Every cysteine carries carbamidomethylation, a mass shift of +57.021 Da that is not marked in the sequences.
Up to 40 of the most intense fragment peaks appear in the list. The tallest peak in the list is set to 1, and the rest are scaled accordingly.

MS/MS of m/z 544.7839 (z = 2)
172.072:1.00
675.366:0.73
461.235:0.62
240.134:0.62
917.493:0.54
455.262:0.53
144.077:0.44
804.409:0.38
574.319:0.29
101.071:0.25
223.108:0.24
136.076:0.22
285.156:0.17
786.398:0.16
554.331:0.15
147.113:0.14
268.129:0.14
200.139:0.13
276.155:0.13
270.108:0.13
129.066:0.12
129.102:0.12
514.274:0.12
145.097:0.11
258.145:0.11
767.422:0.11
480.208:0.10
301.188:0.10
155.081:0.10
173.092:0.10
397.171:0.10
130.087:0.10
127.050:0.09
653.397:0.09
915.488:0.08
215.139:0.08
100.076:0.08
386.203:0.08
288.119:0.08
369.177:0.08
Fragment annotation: y1 +K at 147.113, y2 +E at 276.155, y4 +GQ at 461.235, y5 +L at 574.319, y6 +T at 675.366, y7 +E at 804.409, y8 +L at 917.493, b1 +(+43.01)-Q at 172.072, b2 +L at 285.156, y1-H2O at 129.102, y1-NH3 at 130.087, y2-H2O at 258.145, y7-H2O at 786.398, b2-NH3 at 268.129, b3-NH3 at 397.171, a1 at 144.077, a3 at 386.203, internal TL at 215.139, Q immonium at 101.071
First choice: (+43.01)-QLETLGQEK (99%)
Modifications: carbamylation on the N-terminus; Theoretical neutral mass: 1087.5510 Da; Matched intensity: 62%; Cleavages seen: 7 of 8; From protein: Keratin, type II cytoskeletal 8 (KRT8, P05787); Residues: 150-158; Organism: Homo sapiens; Measured neutral mass: 1087.553 Da; Residues whose order the peaks leave open: G6-Q7

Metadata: The sample analysed here came from Homo sapiens. Proteolytic enzyme: trypsin. Fragmentation | HCD.